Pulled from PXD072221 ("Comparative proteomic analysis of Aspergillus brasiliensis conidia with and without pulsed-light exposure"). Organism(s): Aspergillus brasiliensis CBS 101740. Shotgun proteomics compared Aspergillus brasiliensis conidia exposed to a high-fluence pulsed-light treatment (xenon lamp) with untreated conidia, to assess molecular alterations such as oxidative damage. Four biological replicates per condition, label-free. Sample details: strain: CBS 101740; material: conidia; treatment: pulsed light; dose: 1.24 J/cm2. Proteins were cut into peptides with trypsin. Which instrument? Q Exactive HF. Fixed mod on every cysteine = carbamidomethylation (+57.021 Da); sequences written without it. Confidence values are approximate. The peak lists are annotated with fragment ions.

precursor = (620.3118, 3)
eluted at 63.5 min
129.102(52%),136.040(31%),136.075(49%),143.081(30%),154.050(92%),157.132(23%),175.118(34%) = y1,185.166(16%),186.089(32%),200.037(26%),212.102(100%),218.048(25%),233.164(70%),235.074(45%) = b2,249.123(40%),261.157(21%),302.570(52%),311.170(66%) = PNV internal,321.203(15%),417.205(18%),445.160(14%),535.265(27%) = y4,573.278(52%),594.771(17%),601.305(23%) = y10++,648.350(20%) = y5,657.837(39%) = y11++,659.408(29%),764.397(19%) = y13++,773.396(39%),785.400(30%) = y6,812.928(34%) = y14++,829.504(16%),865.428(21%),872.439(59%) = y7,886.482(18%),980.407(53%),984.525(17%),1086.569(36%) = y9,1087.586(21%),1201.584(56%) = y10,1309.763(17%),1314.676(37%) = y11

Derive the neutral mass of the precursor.
1857.914 Da, i.e. (m/z − 1.00728) × 3.

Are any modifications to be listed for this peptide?
Yes, the peptide has oxidation on M2.

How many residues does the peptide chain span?
The peptide is 16 residues long.

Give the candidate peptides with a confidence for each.
* SM[Oxidation]PNVLDTLSHICTVR, probability 99%